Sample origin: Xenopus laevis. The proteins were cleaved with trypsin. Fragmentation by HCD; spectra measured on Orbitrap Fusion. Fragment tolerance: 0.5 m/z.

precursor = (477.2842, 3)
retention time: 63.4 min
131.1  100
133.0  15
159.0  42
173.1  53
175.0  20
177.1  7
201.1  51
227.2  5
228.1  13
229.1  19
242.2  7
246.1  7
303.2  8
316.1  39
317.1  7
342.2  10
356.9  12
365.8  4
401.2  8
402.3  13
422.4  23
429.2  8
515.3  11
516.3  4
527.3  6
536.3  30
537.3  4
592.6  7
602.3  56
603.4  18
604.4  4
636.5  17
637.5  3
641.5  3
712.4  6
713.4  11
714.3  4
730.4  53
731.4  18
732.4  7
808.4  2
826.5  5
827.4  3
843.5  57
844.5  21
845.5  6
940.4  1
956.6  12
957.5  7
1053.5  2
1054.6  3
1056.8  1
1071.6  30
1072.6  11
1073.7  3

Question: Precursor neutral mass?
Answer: 1428.831 Da; that is (m/z − 1.00728) times 3.

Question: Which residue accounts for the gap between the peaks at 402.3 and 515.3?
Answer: Difference 113.0, in line with leucine or isoleucine (L/I) (residue mass 113.1).

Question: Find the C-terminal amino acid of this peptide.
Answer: That is arginine (R).

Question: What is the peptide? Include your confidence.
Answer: SASIDILQSIVKR (very high)

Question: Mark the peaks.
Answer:
- y1, 175.0
- y2, 303.2
- y3, 402.3
- y4, 515.3
- y5, 602.3
- y6, 730.4
- y6²⁺, 365.8
- y7, 843.5
- y7²⁺, 422.4
- y8, 956.6
- y9, 1071.6
- y9²⁺, 536.3
- y11²⁺, 636.5
- b2, 159.0
- b3, 246.1
- y6-H2O, 712.4
- y6-NH3, 713.4
- y7-NH3, 826.5
- y9-NH3, 1054.6
- y9-H2O²⁺, 527.3
- b3-H2O, 228.1
- a2, 131.1
- y4+i, 516.3
- y5+i, 603.4
- y6-NH3+i, 714.3
- y6+i, 731.4
- y7-NH3+i, 827.4
- y7+i, 844.5
- y8+i, 957.5
- y9+i, 1072.6

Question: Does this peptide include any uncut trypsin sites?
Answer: 1, located after K12.

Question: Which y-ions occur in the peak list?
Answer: y1, y2, y3, y4, y5, y6, y7, y8, y9 and y11.